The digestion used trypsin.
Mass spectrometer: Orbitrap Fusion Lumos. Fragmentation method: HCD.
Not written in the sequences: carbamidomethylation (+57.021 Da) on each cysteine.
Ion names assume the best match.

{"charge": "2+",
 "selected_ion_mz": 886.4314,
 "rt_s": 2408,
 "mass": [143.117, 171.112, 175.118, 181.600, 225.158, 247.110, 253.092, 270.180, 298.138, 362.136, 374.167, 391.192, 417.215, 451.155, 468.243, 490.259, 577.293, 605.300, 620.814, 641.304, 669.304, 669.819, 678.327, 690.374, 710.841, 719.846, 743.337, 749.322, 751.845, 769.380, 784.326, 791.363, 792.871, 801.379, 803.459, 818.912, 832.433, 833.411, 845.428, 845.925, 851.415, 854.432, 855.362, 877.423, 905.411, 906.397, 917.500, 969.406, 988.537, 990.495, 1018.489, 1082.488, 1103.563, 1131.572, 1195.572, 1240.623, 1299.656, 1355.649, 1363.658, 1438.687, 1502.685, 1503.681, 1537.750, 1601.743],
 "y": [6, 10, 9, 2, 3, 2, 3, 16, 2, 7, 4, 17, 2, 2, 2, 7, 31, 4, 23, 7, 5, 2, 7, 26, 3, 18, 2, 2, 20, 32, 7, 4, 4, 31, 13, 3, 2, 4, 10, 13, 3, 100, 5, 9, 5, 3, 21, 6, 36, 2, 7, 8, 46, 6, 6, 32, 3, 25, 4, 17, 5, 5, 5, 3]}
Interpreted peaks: 175.12 (y1); 391.19 (y3); 490.26 (y4); 577.29 (y5); 690.37 (y6); 803.46 (y7); 917.50 (y8); 988.54 (y9); 1103.56 (y10); 1240.62 (y11); 620.81 (y11^2+); 1355.65 (y12); 678.33 (y12^2+); 1502.69 (y13); 751.85 (y13^2+); 1601.74 (y14); 801.38 (y14^2+); 171.11 (b2); 270.18 (b3); 417.22 (b4); 669.30 (b6); 784.33 (b7); 855.36 (b8); 969.41 (b9); 1082.49 (b10); 1195.57 (b11); 374.17 (y3-17); 669.82 (y12-17^2+); 1438.69 (y13-64); 719.85 (y13-64^2+); 743.34 (y13-17^2+); 1537.75 (y14-64); 769.38 (y14-64^2+); 792.87 (y14-17^2+); 468.24 (b5-64); 605.30 (b6-64); 791.36 (b8-64); 905.41 (b9-64); 1018.49 (b10-64); 1131.57 (b11-64); 1363.66 (b13-18); 143.12 (a2); 641.30 (a6); 854.43 (precursor-64^2+); 877.42 (precursor-18^2+); 247.11 (int VM(ox)); 253.09 (int DH); 362.14 (int VM(ox)D); 1503.68 (y13 iso1)
Peptide: AVVM(ox)DHDANIISVSQ(deam)R
Assignment confidence: 95%
Modified residues: oxidation on M4 and deamidation on Q15
Molecular formula: C73H122N22O27S
Calculated mass: 1770.8570 Da
Matched intensity: 92%
Backbone bonds with an ion: 13 of 15
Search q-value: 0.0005
Neutral mass: 1770.848 Da
Order not fixed by the main ion series: A1-V2, S14-Q15